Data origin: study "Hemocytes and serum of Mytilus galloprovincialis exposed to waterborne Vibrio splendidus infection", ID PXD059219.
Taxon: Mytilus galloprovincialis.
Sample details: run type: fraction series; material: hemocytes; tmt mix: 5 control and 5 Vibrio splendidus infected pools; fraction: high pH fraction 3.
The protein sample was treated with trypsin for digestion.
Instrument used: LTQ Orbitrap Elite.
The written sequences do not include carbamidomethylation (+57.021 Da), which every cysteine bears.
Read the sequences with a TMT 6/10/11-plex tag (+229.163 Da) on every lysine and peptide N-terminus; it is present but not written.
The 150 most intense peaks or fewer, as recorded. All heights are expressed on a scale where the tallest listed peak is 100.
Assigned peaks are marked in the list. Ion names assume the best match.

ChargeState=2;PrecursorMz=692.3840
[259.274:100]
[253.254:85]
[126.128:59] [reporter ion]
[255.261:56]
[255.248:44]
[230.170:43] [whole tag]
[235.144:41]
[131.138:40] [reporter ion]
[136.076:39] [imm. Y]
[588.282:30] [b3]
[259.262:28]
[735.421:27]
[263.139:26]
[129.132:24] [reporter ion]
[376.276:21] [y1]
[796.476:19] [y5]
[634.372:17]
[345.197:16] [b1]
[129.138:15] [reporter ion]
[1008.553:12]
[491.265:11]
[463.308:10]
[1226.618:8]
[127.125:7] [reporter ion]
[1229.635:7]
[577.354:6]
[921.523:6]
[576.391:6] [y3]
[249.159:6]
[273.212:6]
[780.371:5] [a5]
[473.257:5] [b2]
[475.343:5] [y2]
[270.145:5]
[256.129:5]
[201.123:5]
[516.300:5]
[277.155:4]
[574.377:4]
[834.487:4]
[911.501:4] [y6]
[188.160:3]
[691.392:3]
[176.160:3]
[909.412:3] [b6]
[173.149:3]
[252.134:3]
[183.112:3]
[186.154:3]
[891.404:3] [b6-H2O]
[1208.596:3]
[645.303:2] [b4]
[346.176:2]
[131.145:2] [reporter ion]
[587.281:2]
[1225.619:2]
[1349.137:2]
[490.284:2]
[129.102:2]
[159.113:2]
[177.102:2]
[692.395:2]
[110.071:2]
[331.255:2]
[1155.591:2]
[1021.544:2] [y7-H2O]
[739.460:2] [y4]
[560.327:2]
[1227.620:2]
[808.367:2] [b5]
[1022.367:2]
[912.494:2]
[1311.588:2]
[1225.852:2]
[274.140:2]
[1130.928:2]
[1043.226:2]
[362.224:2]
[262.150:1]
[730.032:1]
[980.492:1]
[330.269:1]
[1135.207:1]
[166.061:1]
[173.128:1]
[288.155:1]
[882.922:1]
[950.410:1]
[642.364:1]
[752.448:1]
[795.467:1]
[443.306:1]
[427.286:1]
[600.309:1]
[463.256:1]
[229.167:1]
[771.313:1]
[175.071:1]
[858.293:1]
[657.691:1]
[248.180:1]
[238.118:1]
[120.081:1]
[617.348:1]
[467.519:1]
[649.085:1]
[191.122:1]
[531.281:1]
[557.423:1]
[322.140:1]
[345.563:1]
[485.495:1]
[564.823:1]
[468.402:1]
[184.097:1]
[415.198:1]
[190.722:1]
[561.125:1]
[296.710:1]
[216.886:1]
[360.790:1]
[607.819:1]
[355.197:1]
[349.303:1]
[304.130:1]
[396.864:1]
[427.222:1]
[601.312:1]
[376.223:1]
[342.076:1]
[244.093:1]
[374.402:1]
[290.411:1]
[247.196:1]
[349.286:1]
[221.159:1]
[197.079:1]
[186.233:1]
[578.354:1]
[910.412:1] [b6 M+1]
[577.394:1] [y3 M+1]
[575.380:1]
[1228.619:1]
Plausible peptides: {"DQN(deam)GYTVK": "probable, 90%"}
Modifications: deamidation on N3; Calculated mass: 1382.7447 Da; Intensity explained: 35%; Cleavages seen: 7 of 7; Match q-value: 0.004; Organism: Mytilus galloprovincialis; Precursor neutral mass: 1382.753 Da; Residues the ladder does not order: none